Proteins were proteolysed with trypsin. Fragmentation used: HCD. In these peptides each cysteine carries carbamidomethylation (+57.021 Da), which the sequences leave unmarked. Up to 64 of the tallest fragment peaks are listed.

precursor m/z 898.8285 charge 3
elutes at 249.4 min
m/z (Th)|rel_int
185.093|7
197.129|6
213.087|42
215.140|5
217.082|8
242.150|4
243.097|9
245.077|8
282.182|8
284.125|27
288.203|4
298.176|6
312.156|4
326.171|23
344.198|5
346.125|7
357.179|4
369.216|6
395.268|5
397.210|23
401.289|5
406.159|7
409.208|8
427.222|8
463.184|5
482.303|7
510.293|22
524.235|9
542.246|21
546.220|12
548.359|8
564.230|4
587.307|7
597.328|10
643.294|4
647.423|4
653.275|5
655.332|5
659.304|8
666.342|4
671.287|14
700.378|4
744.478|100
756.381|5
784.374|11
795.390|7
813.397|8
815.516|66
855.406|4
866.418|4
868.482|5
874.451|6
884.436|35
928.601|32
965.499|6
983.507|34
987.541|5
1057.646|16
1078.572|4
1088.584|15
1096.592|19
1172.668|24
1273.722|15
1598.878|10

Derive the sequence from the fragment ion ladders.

The 3+ precursor at m/z 898.8285 corresponds to a neutral mass of 2693.464 Da.

y ions: C-terminus first, starting mass water plus a proton (19.018):
y2 288.203: +269.185 = possibly L/I + R (order not shown)
y3 401.289: +113.086 = L/I
y4 548.359: +147.070 = F
y5 647.423: +99.064 = V
y6 744.478: +97.055 = P
y7 815.516: +71.038 = A
y8 928.601: +113.085 = L/I
y9 1057.646: +129.045 = E
y10 1172.668: +115.022 = D
y11 1273.722: +101.054 = T
y 1598.878: +325.156 = a gap, left open
From: last y ion; to: whole peptide (MH+); difference: 1095.59 = a gap, left open

Reading the b ions from the N-terminus, with a proton (1.007) as the start:
b2 213.087: +212.080 = possibly D + P (order not shown)
b3 284.125: +71.038 = A
b4 397.210: +113.085 = L/I
b5 510.293: +113.083 = L/I
b6 597.328: +87.035 = S
b8 813.397: +216.069 = possibly D + T, or E + S (order not shown)
b9 884.436: +71.039 = A
b10 983.507: +99.071 = V
b11 1096.592: +113.085 = L/I

Sequence with mass gaps: <gap 212.080>ALLS<gap 216.069>AVL<gap 325.156>TDELAPVFL<gap 269.185>. L = Leu or Ile.

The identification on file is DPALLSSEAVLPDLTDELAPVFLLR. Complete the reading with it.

- DP: calculated 212.080, observed 212.080
- SE: calculated 216.075, observed 216.069
- PDL: calculated 325.164, observed 325.156
- LR: calculated 269.185, observed 269.185
Total: 2693.453 Da calculated, 2693.464 Da from the precursor.

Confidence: 0.99
What each peak is:
mz,ion
185.093,a2
197.129,internal PV
213.087,b2
215.140,internal LT
217.082,internal SE
245.077,internal DE
282.182,internal PAL
284.125,b3
288.203,y2
326.171,internal LPD
344.198,internal PVF
346.125,internal TDE
369.216,a4
395.268,internal PALL
397.210,b4
401.289,y3
427.222,internal PDLT
510.293,b5
542.246,internal PDLTD
548.359,y4
597.328,b6
647.423,y5
666.342,b7-H2O
671.287,internal PDLTDE
744.478,y6
795.390,b8-H2O
813.397,b8
815.516,y7
866.418,b9-H2O
884.436,b9
928.601,y8
965.499,b10-H2O
983.507,b10
1057.646,y9
1078.572,b11-H2O
1096.592,b11
1172.668,y10
1273.722,y11
1598.878,y14